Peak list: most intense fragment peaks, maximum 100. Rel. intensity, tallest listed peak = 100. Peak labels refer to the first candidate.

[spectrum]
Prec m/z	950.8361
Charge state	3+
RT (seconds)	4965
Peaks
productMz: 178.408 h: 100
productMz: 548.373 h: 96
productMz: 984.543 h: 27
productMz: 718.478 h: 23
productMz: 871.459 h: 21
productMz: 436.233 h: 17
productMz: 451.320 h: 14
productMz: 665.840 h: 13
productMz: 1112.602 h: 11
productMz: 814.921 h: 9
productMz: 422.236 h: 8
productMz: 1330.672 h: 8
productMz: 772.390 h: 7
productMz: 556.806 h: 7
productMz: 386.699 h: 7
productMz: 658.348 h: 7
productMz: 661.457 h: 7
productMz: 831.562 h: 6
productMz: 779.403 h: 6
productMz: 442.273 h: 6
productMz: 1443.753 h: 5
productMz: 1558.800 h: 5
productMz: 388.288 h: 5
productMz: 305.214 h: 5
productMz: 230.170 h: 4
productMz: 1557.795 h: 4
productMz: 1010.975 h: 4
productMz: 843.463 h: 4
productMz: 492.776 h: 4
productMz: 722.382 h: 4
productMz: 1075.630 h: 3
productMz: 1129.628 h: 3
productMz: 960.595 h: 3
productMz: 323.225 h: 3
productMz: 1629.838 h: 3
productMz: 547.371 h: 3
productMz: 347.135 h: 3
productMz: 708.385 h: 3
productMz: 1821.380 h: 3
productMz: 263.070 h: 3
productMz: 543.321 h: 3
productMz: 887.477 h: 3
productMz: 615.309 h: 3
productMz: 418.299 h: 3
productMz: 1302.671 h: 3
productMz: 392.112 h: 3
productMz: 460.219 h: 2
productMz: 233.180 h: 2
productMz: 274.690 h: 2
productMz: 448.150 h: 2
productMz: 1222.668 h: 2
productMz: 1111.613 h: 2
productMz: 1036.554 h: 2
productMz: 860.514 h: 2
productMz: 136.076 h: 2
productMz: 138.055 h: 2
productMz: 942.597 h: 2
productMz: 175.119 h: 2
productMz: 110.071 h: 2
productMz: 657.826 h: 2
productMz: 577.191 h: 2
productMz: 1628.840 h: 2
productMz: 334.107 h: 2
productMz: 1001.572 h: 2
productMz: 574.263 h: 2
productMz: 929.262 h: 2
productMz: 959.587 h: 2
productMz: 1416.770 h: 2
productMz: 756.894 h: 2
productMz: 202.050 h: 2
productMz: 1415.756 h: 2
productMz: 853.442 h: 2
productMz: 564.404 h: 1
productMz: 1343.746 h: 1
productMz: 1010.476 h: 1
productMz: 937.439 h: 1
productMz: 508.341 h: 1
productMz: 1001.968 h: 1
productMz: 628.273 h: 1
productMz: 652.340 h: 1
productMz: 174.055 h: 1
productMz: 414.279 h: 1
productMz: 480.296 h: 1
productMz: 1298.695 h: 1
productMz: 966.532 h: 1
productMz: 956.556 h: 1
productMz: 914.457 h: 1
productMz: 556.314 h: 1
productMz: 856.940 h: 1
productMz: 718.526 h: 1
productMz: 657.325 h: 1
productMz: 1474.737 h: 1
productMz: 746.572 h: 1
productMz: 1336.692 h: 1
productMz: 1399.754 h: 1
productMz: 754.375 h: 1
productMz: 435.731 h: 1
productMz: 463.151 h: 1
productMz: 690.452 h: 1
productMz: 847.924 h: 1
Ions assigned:
ion	m/z
imm(H)	110.07
int. M(+15.99)D	263.07
y2++	274.69
tag ion	305.21
int. AM(+15.99)D	334.11
int. QW(+31.99)	347.14
b4++	386.70
int. M(+15.99)DE	392.11
a1+	414.28
b5++	436.23
b1+	442.27
int. NAM(+15.99)D	448.15
y1+	451.32
int. IQW(+31.99)	460.22
int. AM(+15.99)DE	463.15
b6++	492.78
b2+	543.32
y2+	548.37
b7++	556.81
int. QW(+31.99)LN	574.26
b8-NH3++	657.33
b8-NH3++ isotope	657.83
b3+	658.35
y3+	661.46
b8++	665.84
y4+	718.48
b9++	722.38
b4-H2O+	754.38
b4+	772.39
b10++	779.40
b11++	814.92
y5+	831.56
a5+	843.46
b5-H2O+	853.44
b5+	871.46
b13-NH3++	937.44
y6-H2O+	942.60
b6-H2O+	966.53
b6+	984.54
b14-NH3++	1001.97
b14++	1010.48
y7+	1075.63
b7+	1112.60
y8+	1222.67
a8+	1302.67
b8+	1330.67
y10-CH4SO+	1343.75
a9+	1415.76
a9+ isotope	1416.77
b9+	1443.75
b10+	1557.80
b10+ isotope	1558.80
b11+	1628.84
b11+ isotope	1629.84
Plausible peptides:
- (+304.21)-HTDNVIQW(+31.99)LNAM(+15.99)DEIGLPK(+304.21), probability 90%
Modifications: a TMTpro tag on the N-terminus, dioxidation on W8, oxidation on M12 and a TMTpro tag on K19; Formula: C113[13C]14H202N28[15N]4O39S; Error: -0.5 ppm; Intensity explained: 66%; Protein: Ras GTPase-activating-like protein IQGAP1 (IQGAP1, P46940); Residues: 112-130; Protein's organism: Homo sapiens; Measured neutral mass: 2849.486 Da; Order not fixed by the main ion series: D13-E14

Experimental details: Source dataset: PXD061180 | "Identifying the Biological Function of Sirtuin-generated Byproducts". Sampled organism(s): Homo sapiens. Sample details: strain: HCT116; material: cell lysate; extract: soluble fraction after 48-58 °C heat gradient; multiplexed treatments: water control, O-acetyl-ADP-ribose, ADP-ribose, nicotinamide, NAD, AMP (1 mM each). Protein digestion was performed with trypsin. Acquired on Orbitrap Fusion Lumos with HCD.